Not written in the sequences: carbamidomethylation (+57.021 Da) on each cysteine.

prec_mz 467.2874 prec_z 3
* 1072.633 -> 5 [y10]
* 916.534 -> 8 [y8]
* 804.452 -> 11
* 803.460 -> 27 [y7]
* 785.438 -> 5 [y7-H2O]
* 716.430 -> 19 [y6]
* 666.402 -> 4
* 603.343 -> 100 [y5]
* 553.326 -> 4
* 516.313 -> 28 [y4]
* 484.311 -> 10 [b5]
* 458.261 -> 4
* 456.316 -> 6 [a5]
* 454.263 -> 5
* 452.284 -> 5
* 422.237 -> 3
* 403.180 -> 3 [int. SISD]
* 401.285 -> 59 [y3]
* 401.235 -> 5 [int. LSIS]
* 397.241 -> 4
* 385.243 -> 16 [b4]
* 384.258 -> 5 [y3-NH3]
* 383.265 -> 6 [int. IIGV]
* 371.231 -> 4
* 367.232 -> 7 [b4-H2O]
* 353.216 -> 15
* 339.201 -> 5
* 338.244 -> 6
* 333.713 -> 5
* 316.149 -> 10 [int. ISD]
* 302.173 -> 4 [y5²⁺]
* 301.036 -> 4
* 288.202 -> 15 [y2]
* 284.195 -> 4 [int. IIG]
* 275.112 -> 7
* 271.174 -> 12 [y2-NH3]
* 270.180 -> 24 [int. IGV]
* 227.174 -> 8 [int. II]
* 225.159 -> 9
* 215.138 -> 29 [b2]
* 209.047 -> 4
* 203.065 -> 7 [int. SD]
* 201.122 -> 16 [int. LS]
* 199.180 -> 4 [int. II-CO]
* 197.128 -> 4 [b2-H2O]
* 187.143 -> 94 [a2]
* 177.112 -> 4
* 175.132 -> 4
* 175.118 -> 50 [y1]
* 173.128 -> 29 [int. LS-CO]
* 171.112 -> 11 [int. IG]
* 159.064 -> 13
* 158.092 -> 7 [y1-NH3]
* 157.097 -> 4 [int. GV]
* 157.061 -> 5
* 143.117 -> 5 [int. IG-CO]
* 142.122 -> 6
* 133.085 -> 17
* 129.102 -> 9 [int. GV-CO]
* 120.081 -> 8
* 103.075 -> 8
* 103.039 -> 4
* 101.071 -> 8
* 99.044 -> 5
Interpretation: TIIGVLSISDLLR, 99%
Share of listed intensity explained: 78% | Cleavages seen: 11 of 12 | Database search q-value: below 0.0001 | From protein: CBS domain-containing protein (NITMOv2_1283, A0A0K2G9R5) | Protein positions: 265-277 | Order not fixed by the main ion series: T1-I2

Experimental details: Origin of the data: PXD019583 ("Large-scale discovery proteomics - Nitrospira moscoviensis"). Sample: Nitrospira moscoviensis. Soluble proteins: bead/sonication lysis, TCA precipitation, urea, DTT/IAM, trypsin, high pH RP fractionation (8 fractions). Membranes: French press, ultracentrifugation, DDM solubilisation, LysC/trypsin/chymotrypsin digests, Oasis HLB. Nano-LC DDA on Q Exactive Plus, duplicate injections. The sample: run type: fraction series; strain: M-1; genome: NZ_CP011801.1; material: cells; medium: NOB mineral salts medium with nitrite; setting: membrane bioreactor, steady state; extract: soluble protein fraction, high pH reversed-phase fractionated; fraction: high pH fraction 8. Protease used: trypsin.